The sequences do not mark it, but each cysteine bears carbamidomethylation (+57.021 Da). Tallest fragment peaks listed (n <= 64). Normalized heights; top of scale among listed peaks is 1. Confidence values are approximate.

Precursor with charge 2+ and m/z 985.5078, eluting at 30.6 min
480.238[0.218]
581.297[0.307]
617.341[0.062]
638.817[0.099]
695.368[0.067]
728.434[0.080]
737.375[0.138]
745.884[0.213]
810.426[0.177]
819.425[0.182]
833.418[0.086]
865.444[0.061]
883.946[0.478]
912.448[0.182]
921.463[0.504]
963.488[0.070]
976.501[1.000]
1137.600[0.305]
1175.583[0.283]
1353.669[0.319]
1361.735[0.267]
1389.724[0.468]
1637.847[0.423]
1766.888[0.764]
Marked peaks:
y4: 480.238
y5 +T: 581.297
y10: 1137.600
y12 +TD: 1353.669
y16^2+: 921.463
b5: 617.341
b7 +TD: 833.418
b10 +RGE: 1175.583
b11^2+ +T: 638.817
b12 +I: 1389.724
b12^2+: 695.368
b13^2+ +T: 745.884
b14 +F: 1637.847
b14^2+: 819.425
b15 +E: 1766.888
b15^2+: 883.946
b16^2+ +G: 912.448
y9-H2O: 963.488
b13-NH3^2+: 737.375
b14-H2O^2+: 810.426
a12: 1361.735
precursor-H2O^2+: 976.501
Suggested sequence: KNFNITDRGETITFEGK
Estimated probability: 99%
Modified residues: none | Precursor error: +5.3 ppm | Matched intensity: 98% | Cleavages seen: 10 of 16

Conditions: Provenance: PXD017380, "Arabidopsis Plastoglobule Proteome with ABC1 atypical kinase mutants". Taxon: Arabidopsis thaliana. Sample conditions: strain: Col-0; time: 2.5 weeks growth; medium: soil, 16 hour photoperiod. The proteins had been digested by trypsin. What were the spectra measured on? Q Exactive.